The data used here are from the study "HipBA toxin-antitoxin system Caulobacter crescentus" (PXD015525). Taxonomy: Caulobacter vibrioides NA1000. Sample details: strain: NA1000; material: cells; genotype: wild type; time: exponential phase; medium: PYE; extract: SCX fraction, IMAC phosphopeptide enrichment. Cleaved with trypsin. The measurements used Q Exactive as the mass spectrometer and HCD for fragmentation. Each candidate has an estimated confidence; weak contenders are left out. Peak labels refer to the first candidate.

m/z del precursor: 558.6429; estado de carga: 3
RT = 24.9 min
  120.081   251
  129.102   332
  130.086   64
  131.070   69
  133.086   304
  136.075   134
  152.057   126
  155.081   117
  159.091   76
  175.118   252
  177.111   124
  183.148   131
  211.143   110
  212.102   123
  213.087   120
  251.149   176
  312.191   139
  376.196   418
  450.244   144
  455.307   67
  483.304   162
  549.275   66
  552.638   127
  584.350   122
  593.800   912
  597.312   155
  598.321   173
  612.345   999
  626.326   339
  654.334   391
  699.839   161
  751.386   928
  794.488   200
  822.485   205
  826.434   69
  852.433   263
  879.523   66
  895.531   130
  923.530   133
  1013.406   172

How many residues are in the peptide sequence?
Length: 16 residues.

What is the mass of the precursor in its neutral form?
First m/z − 1.00728, then × 3: 1672.907 Da.

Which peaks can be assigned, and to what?
y1: 175.118
y4: 450.244
y5: 597.312
y6: 654.334
y7: 751.386
y7^2: 376.196
y8: 852.433
b5: 483.304
b6: 612.345
b8: 822.485
b9: 923.530
b2-17^2: 120.081
a5: 455.307
a6: 584.350
a8: 794.488
a9: 895.531
precursor-18^3: 552.638
int PG: 155.081
int PI-28: 183.148
int PI: 211.143
int PIT: 312.191

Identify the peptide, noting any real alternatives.
RVAGVEPITPGFGAFR (prob. 0.99)

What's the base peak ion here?
Peak m/z 612.345 -> b6: the first 6 residues (RVAGVE), charge 1+.

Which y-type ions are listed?
y1, y4, y5, y6, y7 and y8.

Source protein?
alpha-L-rhamnosidase (CCNA_01029, A0A0H3C8G4), residues 942 to 957.